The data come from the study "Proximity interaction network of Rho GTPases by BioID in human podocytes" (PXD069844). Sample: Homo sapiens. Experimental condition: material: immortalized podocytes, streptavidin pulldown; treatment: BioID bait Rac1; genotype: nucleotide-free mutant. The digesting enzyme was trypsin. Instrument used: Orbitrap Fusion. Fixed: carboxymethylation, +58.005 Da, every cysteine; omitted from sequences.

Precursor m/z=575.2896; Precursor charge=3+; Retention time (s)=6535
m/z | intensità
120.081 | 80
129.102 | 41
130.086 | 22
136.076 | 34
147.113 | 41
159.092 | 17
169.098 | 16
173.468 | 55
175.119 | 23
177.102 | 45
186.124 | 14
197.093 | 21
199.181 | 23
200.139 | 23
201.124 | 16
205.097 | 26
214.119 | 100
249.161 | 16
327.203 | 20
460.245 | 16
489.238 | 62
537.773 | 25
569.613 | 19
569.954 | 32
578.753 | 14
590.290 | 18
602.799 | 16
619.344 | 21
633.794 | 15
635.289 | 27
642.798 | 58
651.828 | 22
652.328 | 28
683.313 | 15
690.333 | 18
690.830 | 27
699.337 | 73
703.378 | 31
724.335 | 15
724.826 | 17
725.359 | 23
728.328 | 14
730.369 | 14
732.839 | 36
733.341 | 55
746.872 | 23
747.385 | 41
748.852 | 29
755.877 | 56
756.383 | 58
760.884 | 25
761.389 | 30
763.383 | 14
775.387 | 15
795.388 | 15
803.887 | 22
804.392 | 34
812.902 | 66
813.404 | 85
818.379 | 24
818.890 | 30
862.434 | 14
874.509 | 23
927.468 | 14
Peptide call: VNIIGEVVDQGSTNLK with a calcium ion in place of two protons (+37.947 Da) (unlocalised)
Confidence: 0.40
Close rivals: none
Labelled peaks: 129.10 is y(1)-18; 130.09 is y(1)-17; 147.11 is y(1); 186.12 is a(2); 197.09 is b(2)-17; 214.12 is b(2); 327.20 is b(3); 569.61 is parent-17(3+); 619.34 is y(6); 633.79 is y(12)-18(2+); 642.80 is y(12)(2+); 690.33 is y(13)-18(2+); 690.83 is y(13)-17(2+); 699.34 is y(13)(2+); 730.37 is y(7)-17; 746.87 is y(14)-18(2+); 755.88 is y(14)(2+); 756.38 is y(14)(2+) M+1; 803.89 is y(15)-18(2+); 804.39 is y(15)-17(2+); 812.90 is y(15)(2+); 813.40 is y(15)(2+) M+1; 862.43 is parent(2+)